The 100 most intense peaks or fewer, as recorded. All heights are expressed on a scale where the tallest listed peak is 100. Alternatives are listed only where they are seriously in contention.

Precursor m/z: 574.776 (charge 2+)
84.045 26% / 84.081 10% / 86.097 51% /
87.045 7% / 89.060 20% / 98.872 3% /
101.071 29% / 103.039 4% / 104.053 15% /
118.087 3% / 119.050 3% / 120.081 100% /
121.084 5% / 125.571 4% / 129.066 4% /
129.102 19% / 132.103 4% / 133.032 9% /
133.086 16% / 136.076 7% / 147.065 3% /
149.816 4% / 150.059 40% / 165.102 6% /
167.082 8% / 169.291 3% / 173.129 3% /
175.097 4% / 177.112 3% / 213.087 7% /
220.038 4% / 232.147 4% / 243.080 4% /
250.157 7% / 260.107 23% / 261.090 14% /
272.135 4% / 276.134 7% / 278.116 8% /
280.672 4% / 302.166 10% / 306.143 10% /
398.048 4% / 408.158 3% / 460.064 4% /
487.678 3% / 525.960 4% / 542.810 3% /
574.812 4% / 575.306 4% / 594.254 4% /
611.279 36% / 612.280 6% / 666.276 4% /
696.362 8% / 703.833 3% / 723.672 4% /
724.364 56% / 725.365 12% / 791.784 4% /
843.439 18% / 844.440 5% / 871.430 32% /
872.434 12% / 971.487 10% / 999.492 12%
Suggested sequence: (pyro)-QEVRDLFQM
Match probability: 0.95
Chemical formula: C50H77N13O16S | Theoretical neutral mass: 1147.5332 Da | Intensity explained: 69% | Bonds covered: 4 of 8 | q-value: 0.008 | From protein: Uridine-cytidine kinase 2 (UCK2, Q9BZX2) | Residues: 143-151 | Order not fixed by the main ion series: Q1-D5
What each peak is: 150.059 (y1) | 278.116 (y2) | 611.279 (b5) | 306.143 (b5^2+) | 724.364 (b6) | 871.430 (b7) | 999.492 (b8) | 260.107 (y2-18) | 261.090 (y2-17) | 408.158 (y3-17) | 594.254 (b5-17) | 84.045 (a1) | 213.087 (a2) | 843.439 (a7) | 272.135 (internal-RD) | 276.134 (internal-FQ) | 86.097 (imm L/I) | 101.071 (imm Q) | 104.053 (imm M) | 120.081 (imm F) | 121.084 (imm F isotope) | 612.280 (b5 isotope) | 725.365 (b6 isotope) | 844.440 (a7 isotope) | 872.434 (b7 isotope)

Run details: This sample is of Homo sapiens origin. No protease was added before measurement. The fragmentation method was HCD, and the measurements were made on Q Exactive HF.